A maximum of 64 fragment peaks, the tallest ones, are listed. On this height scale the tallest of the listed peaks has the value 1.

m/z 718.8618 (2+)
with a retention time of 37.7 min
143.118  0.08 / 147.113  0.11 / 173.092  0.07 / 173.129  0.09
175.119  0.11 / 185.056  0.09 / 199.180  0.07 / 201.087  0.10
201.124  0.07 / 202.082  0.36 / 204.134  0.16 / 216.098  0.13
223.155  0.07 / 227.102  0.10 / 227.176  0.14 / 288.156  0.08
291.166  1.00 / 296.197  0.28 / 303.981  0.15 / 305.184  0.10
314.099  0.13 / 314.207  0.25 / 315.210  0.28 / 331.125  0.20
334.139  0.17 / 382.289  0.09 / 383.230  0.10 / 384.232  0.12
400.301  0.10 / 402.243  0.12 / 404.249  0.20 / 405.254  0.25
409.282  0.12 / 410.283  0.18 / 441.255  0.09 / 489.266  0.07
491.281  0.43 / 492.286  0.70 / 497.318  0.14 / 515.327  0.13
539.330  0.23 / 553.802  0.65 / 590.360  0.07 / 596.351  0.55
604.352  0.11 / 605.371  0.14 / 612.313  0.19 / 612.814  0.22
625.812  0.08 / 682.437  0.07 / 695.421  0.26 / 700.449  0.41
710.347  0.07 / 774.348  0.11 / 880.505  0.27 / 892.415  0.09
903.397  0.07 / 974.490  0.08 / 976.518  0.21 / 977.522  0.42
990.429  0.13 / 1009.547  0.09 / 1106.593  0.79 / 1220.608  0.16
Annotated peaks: 175.119 -> y1; 539.330 -> y5; 596.351 -> y6; 695.421 -> y7; 880.505 -> y9; 1009.547 -> y10; 1106.593 -> y11; 553.802 -> y11^2+; 202.082 -> b2; 331.125 -> b3; 185.056 -> b2-NH3; 314.099 -> b3-NH3; 710.347 -> precursor-NH3^2+
Putative peptide: SNEPEGQVGPGPLR (99%)
Modified residues: none
Calculated mass: 1435.7056 Da
Precursor mass error: +2.4 ppm
Intensity explained: 30%
Cleavages seen: 8 of 13

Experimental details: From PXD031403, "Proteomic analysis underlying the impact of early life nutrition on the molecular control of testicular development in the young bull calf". Source organism: Bos taurus. The sample: material: testes parenchyma. enzyme=trypsin. Fragmentation: HCD; instrument: Q Exactive.